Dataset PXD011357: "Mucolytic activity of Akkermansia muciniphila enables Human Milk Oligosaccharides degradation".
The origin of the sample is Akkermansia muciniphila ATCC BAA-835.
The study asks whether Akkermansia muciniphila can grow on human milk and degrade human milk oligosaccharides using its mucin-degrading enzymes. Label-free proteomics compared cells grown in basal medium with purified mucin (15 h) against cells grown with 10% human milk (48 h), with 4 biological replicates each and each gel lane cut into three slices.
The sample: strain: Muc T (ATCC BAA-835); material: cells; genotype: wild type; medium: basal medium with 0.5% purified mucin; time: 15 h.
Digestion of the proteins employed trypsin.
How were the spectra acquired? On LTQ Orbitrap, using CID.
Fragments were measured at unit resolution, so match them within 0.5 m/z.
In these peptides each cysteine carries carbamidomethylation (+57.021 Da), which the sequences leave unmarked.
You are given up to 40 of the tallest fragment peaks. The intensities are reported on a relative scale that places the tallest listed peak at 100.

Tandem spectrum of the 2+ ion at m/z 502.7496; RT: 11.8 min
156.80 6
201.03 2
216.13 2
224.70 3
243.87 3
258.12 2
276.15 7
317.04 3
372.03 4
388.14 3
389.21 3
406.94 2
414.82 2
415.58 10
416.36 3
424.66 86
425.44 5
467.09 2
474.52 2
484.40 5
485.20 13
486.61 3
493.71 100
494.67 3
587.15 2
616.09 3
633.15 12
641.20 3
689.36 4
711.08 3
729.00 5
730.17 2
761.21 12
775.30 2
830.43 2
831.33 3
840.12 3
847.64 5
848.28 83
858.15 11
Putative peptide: GVSQEDIEK, probability 99%
Elemental formula: C41H69N11O18; Error: +2.4 ppm; Explained intensity: 82%; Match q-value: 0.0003; Protein match: ROK family protein (Amuc_0590, B2UPF0); Protein positions: 234-242; Species: Akkermansia muciniphila
Ions assigned: 493.71 [prec-H2O++], 424.66 [y7++], 848.28 [y7+], 633.15 [y5+], 761.21 [y6+], 858.15 [b8+], 415.58 [y7-H2O++], 276.15 [y2+], 156.80 [b2+], 729.00 [b7+], 831.33 [y7-NH3+], 840.12 [b8-H2O+], 243.87 [b3+], 711.08 [b7-H2O+], 317.04 [y5++], 216.13 [a3+], 258.12 [y2-H2O+], 730.17 [b7+ M+1]